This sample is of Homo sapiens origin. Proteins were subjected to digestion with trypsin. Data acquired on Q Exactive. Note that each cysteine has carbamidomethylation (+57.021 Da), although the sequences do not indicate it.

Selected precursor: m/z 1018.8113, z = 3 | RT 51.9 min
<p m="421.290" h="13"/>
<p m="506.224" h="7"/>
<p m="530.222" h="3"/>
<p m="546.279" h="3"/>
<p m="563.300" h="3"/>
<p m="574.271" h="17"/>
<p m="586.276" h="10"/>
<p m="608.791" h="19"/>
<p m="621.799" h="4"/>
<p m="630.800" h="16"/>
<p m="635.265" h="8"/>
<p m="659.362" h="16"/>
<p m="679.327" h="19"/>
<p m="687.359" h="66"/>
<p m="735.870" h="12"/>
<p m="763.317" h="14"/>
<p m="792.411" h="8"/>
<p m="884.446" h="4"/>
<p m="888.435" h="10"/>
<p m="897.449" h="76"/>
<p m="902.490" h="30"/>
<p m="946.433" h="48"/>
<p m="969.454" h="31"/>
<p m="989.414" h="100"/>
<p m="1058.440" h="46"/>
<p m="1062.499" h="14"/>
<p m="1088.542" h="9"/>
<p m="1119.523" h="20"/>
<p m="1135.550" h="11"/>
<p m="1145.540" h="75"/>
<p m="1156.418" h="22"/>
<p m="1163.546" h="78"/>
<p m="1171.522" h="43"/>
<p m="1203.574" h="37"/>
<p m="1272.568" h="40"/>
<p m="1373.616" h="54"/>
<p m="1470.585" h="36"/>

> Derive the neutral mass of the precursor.
With 1.00728 as the proton mass, (m/z − 1.00728) × 3 = 3053.412 Da.

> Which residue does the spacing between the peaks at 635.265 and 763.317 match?
The match is glutamine (Q): gap 128.052, residue mass 128.059.

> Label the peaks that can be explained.
y4: 506.224
a5: 546.279
b5: 574.271
b11-H2O 2+: 621.799
b11 2+: 630.800
y5: 635.265
a6: 659.362
b12 2+: 679.327
b6: 687.359
b13 2+: 735.870
y6: 763.317
b14 2+: 792.411
b16-H2O 2+: 884.446
y16-H3PO4 2+: 897.449
y16 2+: 946.433
y8: 989.414
y9-H3PO4: 1058.440
b9: 1062.499
y20-H3PO4 2+: 1135.550
b10-H2O: 1145.540
y9: 1156.418
b10: 1163.546
y10-H3PO4: 1171.522
y11-H3PO4: 1272.568
y12-H3PO4: 1373.616

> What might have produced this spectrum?
AHLDHIPDYTPPLLTTIS(+79.97)PEQESDER
Estimated confidence: 99%

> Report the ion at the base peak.
The m/z 989.414 peak is y8, meaning the last 8 residues (PEQESDER), charge 1+.